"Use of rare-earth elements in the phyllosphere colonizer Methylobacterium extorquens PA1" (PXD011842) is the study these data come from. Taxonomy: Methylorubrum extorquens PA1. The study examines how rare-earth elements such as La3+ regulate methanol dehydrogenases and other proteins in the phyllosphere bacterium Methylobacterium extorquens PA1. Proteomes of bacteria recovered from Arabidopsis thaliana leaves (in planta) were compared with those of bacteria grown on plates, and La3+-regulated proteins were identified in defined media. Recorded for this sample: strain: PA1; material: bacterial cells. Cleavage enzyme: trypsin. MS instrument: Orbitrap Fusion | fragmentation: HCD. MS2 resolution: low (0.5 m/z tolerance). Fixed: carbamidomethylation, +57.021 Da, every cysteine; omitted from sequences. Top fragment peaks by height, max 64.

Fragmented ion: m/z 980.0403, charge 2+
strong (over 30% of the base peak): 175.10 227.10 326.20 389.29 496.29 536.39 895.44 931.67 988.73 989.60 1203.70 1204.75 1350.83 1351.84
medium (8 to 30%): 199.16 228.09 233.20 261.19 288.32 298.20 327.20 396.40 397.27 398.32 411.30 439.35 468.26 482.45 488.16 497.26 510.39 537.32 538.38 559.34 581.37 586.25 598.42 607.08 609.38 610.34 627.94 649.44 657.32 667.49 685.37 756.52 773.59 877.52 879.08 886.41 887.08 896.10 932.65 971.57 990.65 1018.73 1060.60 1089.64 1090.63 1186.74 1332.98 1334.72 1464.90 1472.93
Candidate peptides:
  VAPEVIFNTGPGQIFTIR	very strong
Elemental formula: C91H143N23O25
Monoisotopic mass: 1958.0625 Da
Share of listed intensity explained: 46%
Bond coverage: 13 of 17
Measured neutral mass: 1958.066 Da
Order taken from the database: V1-A2, P3-E4, P11-Q13
What each peak is: 175.10 [y1], 288.32 [y2], 389.29 [y3], 536.39 [y4], 649.44 [y5], 931.67 [y8], 988.73 [y9], 1089.64 [y10], 1203.70 [y11], 1350.83 [y12], 895.44 [y16(2+)], 397.27 [b4], 496.29 [b5], 609.38 [b6], 756.52 [b7], 468.26 [a5], 581.37 [a6], 497.26 [b5+i], 932.65 [y8+i], 989.60 [y9+i], 1351.84 [y12+i]